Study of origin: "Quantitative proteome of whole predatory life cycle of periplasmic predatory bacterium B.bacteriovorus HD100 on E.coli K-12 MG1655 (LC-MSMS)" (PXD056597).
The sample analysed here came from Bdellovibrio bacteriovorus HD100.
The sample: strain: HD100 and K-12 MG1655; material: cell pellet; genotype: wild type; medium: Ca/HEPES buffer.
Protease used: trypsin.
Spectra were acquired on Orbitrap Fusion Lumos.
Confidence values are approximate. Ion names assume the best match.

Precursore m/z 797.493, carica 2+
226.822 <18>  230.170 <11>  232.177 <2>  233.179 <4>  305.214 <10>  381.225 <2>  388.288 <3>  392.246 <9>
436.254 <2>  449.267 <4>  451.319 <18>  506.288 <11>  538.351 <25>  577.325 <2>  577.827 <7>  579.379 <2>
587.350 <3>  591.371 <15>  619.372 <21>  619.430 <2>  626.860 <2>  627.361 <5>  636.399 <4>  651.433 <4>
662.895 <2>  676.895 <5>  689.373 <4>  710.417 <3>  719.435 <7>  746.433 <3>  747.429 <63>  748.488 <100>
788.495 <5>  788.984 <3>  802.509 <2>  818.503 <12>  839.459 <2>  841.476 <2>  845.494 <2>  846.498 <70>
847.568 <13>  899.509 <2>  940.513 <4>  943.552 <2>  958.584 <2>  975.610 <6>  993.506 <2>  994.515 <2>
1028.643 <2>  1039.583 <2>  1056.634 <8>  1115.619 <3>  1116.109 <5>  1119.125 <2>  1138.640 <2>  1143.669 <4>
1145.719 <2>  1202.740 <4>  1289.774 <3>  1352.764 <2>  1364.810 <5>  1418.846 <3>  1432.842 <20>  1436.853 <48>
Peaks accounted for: 451.32 -> y1 +K(tmtpro), 538.35 -> y2 +S, 651.43 -> y3 +I, 748.49 -> y4 +P, 975.61 -> y6 +QV, 1145.72 -> y8 +GI, 1202.74 -> y9 +G, 392.25 -> b1 +(tmtpro)-S, 449.27 -> b2 +G, 506.29 -> b3 +G, 619.37 -> b4 +I, 747.43 -> b5 +Q, 846.50 -> b6 +V, 943.55 -> b7 +P, 1056.63 -> b8 +I, 1143.67 -> b9 +S, 958.58 -> y6-17, 719.44 -> a5, 818.50 -> a6, 1028.64 -> a8, 788.50 -> p-18^2+, 788.98 -> p-17^2+, 305.21 -> tag ion
Putative peptide: (tmtpro)-SGGIQVPISK(tmtpro)
Reliability: 0.99
Elemental formula: C59[13C]14H126N14[15N]4O20 | Share of listed intensity explained: 63% | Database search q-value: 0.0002 | Protein: Subtilisin-like serine protease (Bd2321, Q6MKR4) | Residues: 430-439 | Taxon: Bdellovibrio bacteriovorus | Measured neutral mass: 1592.971 Da | Residues whose order the peaks leave open: none
Likely co-fragmented peptide: (tmtpro)-MGNK(tmtpro)DVVVTEMQK(tmtpro) (3+, m/z 797.79): 579.38 -> y2, 710.42 -> y3, 839.46 -> y4, 940.51 -> y5, 1138.64 -> y7